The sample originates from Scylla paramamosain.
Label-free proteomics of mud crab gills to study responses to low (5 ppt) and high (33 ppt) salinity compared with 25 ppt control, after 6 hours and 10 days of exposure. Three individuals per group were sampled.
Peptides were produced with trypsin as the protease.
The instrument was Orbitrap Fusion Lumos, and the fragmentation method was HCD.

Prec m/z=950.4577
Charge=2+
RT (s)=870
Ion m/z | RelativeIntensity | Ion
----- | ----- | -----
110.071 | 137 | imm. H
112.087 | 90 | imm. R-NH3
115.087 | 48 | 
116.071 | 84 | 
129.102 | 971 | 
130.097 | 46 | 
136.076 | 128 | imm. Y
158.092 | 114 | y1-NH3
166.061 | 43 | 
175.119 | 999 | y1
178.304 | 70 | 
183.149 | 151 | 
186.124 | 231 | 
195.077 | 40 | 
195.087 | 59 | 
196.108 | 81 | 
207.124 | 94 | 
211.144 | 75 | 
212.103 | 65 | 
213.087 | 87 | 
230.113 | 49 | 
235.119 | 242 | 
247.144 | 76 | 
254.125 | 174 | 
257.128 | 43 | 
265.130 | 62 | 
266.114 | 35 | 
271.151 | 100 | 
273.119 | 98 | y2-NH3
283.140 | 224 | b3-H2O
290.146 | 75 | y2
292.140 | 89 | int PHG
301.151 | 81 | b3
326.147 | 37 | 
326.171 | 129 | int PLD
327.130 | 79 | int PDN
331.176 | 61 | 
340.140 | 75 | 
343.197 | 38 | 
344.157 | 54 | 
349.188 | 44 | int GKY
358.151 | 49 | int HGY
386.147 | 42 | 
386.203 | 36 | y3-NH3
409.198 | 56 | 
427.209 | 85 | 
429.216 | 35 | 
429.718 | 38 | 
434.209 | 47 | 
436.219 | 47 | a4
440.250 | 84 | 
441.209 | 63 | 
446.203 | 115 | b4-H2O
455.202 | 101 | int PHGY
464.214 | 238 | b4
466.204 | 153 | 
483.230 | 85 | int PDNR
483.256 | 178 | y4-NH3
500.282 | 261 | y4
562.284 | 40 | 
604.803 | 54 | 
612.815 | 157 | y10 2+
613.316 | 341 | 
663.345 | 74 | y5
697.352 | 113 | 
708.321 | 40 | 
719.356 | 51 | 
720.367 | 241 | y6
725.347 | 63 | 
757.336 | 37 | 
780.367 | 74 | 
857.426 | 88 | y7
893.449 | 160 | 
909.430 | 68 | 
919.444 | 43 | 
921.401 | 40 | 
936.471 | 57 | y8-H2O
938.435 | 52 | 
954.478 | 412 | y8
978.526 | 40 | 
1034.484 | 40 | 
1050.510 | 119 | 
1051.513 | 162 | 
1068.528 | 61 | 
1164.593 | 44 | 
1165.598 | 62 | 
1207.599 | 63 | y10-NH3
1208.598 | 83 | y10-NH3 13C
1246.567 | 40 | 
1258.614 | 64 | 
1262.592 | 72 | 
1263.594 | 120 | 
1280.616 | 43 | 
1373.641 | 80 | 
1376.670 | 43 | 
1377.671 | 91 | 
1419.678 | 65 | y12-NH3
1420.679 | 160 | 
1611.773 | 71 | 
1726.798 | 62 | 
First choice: DGKYPDNRPHGYPLDR
Probability correct: 99%
Modifications: none; Chemical formula: C83H122N26O26; Calculated mass: 1898.9024 Da; Mass error: -0.8 ppm; Share of listed intensity explained: 42%; Backbone bonds with an ion: 10 of 15; Observed mass: 1898.901 Da; Order not fixed by the main ion series: D1-K3, P5-D6, N7-R8, P13-L14